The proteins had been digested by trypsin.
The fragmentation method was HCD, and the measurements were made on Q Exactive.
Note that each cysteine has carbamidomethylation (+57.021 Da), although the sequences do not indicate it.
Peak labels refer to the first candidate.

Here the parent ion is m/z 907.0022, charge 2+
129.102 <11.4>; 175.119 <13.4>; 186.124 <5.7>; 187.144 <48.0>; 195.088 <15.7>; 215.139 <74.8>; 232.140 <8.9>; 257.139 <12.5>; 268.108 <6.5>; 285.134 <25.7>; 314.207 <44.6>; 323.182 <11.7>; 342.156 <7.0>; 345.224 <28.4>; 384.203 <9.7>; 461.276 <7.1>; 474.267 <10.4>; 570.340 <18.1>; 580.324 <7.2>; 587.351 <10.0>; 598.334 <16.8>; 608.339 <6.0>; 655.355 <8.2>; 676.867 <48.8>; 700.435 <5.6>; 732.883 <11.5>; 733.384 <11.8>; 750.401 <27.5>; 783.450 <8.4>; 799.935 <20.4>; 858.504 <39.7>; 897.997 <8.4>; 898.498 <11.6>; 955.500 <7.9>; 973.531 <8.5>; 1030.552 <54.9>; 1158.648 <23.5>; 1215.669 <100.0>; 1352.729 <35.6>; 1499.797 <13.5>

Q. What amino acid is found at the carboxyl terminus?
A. It is arginine (R).

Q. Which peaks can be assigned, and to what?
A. y1 175.119, int(GK) 186.124, a2 187.144, int(HG) 195.088, b2 215.139, y2 232.140, int(FH-CO) 257.139, int(FH) 285.134, b3 314.207, int(HGK) 323.182, int(FHG) 342.156, y3 345.224, int(VFH) 384.203, b4 461.276, y4 474.267, a5 570.340, b5-H2O 580.324, y5 587.351, b5 598.334, y12 2+ 608.339, b6 655.355, y13 2+ 676.867, y6 700.435, y14 2+ 750.401, b7 783.450, y15 2+ 799.935, y8 858.504, parent-H2O 2+ 897.997, parent-H2O 2+ 13C 898.498, b9 955.500, y9 973.531, y10 1030.552, y11 1158.648, y12 1215.669, y13 1352.729, y14 1499.797

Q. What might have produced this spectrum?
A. TIVFHGKGDSAILELGR (0.99)

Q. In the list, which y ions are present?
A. y1, y2, y3, y4, y5, y6, y8, y9, y10, y11, y12, y13, y14 and y15.